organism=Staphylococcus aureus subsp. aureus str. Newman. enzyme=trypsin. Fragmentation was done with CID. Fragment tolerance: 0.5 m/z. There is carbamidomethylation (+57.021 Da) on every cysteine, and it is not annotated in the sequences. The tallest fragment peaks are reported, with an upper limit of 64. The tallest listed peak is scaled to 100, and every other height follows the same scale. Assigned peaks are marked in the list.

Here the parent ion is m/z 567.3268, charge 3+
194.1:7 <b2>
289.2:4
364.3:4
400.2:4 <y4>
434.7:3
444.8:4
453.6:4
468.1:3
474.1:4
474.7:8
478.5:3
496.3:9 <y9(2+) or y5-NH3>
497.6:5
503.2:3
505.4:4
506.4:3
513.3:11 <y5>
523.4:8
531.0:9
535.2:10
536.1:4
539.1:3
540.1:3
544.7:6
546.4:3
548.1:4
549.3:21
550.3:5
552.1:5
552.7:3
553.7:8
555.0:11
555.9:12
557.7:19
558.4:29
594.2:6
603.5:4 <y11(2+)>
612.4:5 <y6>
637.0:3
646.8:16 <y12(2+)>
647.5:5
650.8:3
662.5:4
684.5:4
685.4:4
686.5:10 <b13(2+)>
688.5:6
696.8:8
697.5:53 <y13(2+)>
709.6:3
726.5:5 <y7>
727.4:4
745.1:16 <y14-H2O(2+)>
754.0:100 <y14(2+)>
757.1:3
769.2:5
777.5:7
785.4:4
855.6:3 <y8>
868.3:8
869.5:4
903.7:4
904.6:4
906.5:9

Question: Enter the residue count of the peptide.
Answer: It contains 16 residues.

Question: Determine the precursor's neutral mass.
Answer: It comes to 1698.959 Da, via (m/z − 1.00728) × 3.

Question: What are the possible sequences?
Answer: GK(+8)LTSVDK(+8)ENVLASSK(+8)
Certainty: 99%
Alternative assignments: none

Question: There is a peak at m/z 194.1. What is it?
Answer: Peak at m/z 194.1, assigned b2: the first 2 residues (GK), charge 1+.

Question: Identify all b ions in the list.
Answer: b2 and b13.

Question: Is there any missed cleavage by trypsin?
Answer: None were missed.